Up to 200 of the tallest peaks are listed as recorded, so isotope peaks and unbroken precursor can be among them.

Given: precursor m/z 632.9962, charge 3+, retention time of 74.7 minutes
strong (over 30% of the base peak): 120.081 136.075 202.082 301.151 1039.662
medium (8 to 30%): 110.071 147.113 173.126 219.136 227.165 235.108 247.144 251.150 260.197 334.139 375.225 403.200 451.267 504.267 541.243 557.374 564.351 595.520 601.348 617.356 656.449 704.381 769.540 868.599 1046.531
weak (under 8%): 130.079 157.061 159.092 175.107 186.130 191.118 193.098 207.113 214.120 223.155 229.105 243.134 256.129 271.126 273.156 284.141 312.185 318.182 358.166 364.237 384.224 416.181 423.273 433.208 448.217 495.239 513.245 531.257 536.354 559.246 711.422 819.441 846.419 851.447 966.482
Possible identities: {"SLLHLFGYDFSIEDLK": "confident"}
Chemical formula: C90H133N19O26; Calculated monoisotopic mass: 1895.9669 Da; Error: -0.1 ppm; Cleavages seen: 11 of 15; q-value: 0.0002; Observed mass: 1895.967 Da; Peptide ends: one end was not made by the enzyme; Order taken from the database: S1-H4, G7-Y8
Explained peaks:
mz,ion
110.07,imm(H)
120.08,imm(F)
136.08,imm(Y)
147.11,y1+
173.13,a2+
260.20,y2+
318.18,LFG internal
364.24,LLH internal
375.23,y3+
423.27,a4+
451.27,b4+
504.27,y4+
536.35,a5+
564.35,b5+
617.36,y5+
704.38,y6+
711.42,b6+
851.45,y7+
966.48,y8+
1046.53,b9+

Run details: Proteins were proteolysed with trypsin.